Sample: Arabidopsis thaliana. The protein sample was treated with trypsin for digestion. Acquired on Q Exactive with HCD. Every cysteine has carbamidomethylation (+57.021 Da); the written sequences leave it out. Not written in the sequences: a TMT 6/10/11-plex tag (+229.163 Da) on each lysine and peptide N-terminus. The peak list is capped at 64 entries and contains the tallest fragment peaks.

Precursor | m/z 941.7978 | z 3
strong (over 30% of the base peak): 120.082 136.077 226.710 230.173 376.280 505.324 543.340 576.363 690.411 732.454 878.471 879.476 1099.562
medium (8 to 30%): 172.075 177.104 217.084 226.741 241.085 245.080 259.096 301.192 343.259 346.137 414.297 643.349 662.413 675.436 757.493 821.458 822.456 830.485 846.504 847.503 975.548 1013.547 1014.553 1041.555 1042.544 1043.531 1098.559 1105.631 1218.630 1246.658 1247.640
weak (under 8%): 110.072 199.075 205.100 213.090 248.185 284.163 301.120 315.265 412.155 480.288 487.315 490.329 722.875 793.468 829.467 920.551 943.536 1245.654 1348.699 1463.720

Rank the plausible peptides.
#1 LAEFMGYGFTDEEEENGVAEK 0.99

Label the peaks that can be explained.
* 376.280 = y(1)
* 505.324 = y(2)
* 576.363 = y(3)
* 675.436 = y(4)
* 732.454 = y(5)
* 846.504 = y(6)
* 975.548 = y(7)
* 343.259 = b(1)
* 414.297 = b(2)
* 543.340 = b(3)
* 690.411 = b(4)
* 821.458 = b(5)
* 878.471 = b(6)
* 1041.555 = b(7)
* 1098.559 = b(8)
* 1245.654 = b(9)
* 487.315 = y(2)-18
* 829.467 = y(6)-17
* 315.265 = a(1)
* 662.413 = a(4)
* 793.468 = a(5)
* 1013.547 = a(7)
* 172.075 = int. NG
* 177.104 = int. GF-28
* 199.075 = int. TD-18
* 205.100 = int. GF
* 217.084 = int. TD
* 241.085 = int. EE-18
* 245.080 = int. DE
* 259.096 = int. EE
* 301.120 = int. ENG
* 120.082 = Imm-F
* 136.077 = Imm-Y
* 230.173 = intact tag
* 822.456 = b(5) isotope
* 847.503 = y(6) isotope
* 1014.553 = a(7) isotope
* 1042.544 = b(7) isotope
* 1043.531 = b(7) 2nd isotope
* 1246.658 = b(9) isotope

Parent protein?
Cytosolic sulfotransferase 16 (SOT16, Q9C9D0), residues 245 to 265; number of other genes with the same peptide: 2.

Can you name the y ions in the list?
y1, y2, y3, y4, y5, y6 and y7.